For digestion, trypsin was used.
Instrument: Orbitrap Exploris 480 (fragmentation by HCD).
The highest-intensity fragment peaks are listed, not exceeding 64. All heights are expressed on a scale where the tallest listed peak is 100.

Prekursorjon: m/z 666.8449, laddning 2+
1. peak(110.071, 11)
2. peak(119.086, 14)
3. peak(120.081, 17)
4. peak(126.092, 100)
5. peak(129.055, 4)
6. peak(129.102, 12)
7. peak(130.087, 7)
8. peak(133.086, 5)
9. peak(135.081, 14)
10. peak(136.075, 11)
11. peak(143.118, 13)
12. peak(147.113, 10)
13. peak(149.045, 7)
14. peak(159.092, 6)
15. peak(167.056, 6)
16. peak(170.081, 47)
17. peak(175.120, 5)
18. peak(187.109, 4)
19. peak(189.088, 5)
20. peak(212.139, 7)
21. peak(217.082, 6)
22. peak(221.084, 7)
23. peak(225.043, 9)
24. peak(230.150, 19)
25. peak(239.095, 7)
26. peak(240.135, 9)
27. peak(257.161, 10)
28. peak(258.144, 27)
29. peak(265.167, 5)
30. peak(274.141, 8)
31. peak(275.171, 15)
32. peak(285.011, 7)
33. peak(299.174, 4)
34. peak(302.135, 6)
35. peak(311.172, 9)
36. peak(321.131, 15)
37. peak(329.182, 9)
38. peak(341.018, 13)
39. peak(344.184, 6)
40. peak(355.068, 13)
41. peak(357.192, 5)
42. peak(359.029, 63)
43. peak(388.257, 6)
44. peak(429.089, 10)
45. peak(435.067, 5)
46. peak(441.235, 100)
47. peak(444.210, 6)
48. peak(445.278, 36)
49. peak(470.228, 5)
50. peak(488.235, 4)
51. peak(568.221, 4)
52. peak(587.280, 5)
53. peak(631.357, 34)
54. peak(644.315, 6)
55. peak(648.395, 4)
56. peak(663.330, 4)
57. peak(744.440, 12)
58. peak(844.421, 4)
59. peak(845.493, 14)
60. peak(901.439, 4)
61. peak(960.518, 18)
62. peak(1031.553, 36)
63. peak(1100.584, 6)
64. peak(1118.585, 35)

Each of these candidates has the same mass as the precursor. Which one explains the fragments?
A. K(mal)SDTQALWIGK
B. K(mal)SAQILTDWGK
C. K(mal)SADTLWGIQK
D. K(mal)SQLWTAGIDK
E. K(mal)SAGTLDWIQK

The answer is C, K(mal)SADTLWGIQK. Matched b and y ions stand at 4 for A, 5 for B, 11 for C, 5 for D and 8 for E.

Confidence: 99%
Ions assigned: 147.113 is y1; 275.171 is y2; 388.257 is y3; 445.278 is y4; 631.357 is y5; 744.440 is y6; 845.493 is y7; 960.518 is y8; 1031.553 is y9; 1118.585 is y10; 302.135 is b2; 129.102 is y1-18; 130.087 is y1-17; 257.161 is y2-18; 258.144 is y2-17; 1100.584 is y10-18; 187.109 is a1; 274.141 is a2; 299.174 is internal-GIQ; 357.192 is internal-LWG; 159.092 is imm(W)